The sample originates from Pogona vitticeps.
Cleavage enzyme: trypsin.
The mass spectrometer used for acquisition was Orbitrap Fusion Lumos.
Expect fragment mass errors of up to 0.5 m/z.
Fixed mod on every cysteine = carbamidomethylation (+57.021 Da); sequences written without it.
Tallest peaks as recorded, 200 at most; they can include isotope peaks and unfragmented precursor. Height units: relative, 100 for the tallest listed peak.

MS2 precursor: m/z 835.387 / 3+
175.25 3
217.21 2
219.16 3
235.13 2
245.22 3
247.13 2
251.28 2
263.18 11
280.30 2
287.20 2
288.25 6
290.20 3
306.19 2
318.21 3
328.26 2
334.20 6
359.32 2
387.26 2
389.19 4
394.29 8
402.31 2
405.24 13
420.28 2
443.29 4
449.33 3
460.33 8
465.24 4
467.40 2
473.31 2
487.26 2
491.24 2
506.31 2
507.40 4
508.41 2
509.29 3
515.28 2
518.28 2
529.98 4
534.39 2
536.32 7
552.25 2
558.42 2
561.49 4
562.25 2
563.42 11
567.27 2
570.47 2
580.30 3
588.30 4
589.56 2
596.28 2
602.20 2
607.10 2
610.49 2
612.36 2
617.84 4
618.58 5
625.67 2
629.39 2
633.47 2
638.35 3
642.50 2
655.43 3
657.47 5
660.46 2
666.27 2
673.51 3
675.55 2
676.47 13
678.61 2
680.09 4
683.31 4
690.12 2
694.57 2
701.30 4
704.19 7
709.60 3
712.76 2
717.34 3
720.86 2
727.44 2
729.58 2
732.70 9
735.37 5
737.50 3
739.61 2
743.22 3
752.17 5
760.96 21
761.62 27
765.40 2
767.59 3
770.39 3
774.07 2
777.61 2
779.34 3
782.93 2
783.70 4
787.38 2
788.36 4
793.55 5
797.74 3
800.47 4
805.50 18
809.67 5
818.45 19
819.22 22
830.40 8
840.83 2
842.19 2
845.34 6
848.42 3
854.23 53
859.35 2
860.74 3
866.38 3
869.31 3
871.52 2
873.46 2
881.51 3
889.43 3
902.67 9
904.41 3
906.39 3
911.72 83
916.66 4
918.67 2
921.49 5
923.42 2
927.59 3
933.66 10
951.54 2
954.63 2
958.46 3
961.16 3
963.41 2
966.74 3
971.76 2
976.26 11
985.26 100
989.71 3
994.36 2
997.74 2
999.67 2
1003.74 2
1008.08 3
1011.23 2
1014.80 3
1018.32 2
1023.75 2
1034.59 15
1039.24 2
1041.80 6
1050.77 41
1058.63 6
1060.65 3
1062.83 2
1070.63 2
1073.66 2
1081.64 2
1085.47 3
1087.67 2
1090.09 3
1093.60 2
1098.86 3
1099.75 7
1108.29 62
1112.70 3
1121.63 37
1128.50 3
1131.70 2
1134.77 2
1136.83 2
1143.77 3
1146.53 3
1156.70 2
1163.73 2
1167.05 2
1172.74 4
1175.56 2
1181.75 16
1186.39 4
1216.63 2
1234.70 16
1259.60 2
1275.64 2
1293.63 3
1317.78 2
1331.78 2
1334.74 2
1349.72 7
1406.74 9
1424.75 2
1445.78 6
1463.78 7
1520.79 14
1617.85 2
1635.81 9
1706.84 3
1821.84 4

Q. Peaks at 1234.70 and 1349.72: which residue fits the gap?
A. The gap comes to 115.02. The residue that fits is aspartate (D), residue mass 115.03.

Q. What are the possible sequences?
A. AAFDMFDADGGGDISTKELGTVMR
Estimated confidence: 99%

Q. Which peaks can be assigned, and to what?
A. b3 = 290.20 | y3 or b4 = 405.24 | y4 = 506.31 | b5 = 536.32 | y5 = 563.42 | y6 = 676.47 | b6 = 683.31 | y14^2 = 732.70 | y15^2 = 760.96 | y7 = 805.50 | y16^2 = 818.45 | y17^2 = 854.23 | b8 = 869.31 | y18-H2O^2 = 902.67 | y18^2 = 911.72 | y8 = 933.66 | y19-H2O^2 = 976.26 | y19^2 = 985.26 | y9 = 1034.59 | y20^2 or b21^2 = 1050.77 | y21^2 = 1108.29 | y10 = 1121.63 | y22^2 = 1181.75 | y11 = 1234.70 | y12 = 1349.72 | y13 = 1406.74 | y14 = 1463.78 | y15 = 1520.79 | y16 = 1635.81 | y17 = 1706.84 | y18 = 1821.84

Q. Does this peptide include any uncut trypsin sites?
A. 1 skipped, after K17.

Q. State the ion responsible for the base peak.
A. The peak at m/z 985.26 is y19^2: the last 19 residues (FDADGGGDISTKELGTVMR), charge 2+.

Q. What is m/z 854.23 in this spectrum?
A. Identity of m/z 854.23: y17^2 - the last 17 residues (ADGGGDISTKELGTVMR), charge 2+.